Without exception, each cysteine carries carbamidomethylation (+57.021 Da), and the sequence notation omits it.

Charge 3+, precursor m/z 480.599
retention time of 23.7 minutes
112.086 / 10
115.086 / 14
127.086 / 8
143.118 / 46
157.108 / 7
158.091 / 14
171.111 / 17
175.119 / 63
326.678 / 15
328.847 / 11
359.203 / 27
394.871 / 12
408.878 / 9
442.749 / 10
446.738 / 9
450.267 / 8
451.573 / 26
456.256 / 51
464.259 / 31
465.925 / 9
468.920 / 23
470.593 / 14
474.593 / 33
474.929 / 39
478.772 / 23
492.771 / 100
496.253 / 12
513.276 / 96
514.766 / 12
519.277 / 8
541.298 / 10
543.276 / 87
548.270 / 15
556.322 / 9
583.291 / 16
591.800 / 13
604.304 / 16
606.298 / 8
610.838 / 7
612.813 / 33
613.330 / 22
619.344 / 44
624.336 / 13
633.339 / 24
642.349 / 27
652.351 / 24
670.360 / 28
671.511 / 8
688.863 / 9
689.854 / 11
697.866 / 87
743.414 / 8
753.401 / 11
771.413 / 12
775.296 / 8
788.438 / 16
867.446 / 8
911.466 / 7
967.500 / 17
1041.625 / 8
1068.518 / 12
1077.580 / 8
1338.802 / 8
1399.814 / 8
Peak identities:
- 112.09: Imm-R-NH3
- 143.12: a2
- 157.11: y1-H2O
- 158.09: y1-NH3
- 171.11: b2
- 175.12: y1
- 326.68: b8-H2O^2
- 359.20: y3
- 456.26: y4
- 464.26: b10^2
- 474.59: precursor-H2O^3
- 474.93: precursor-NH3^3
- 492.77: b11^2
- 496.25: y5-NH3
- 513.28: y5
- 514.77: y11^2
- 541.30: b12^2
- 543.28: y12^2
- 556.32: b6
- 624.34: b14-H2O^2
- 633.34: b14^2
- 652.35: b8-H2O
- 670.36: b8
- 743.41: a9
- 753.40: b9-H2O
- 771.41: b9
- 867.45: y9-NH3
- 967.50: b11-NH3
- 1068.52: y12-NH3
ID: GLR[Dimethyl]GGSGGTRGPPSR (prob. 0.90)
Intensity explained: 60% | Measured neutral mass: 1438.775 Da | Stretches of unproven order: G1-L2, G5-S6, P13-S14

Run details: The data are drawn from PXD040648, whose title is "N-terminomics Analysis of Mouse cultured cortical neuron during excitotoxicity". The sample was obtained from Mus musculus. Sample details: strain: C57BL/6; material: primary cortical neurons (embryonic, 7 days in vitro); medium: neurobasal medium with B27; extract: N-terminal peptide enrichment (TAILS); fraction: fraction 2. The peptides come from proteins digested with trypsin. The instrument in this experiment was LTQ Orbitrap; ions were fragmented by HCD.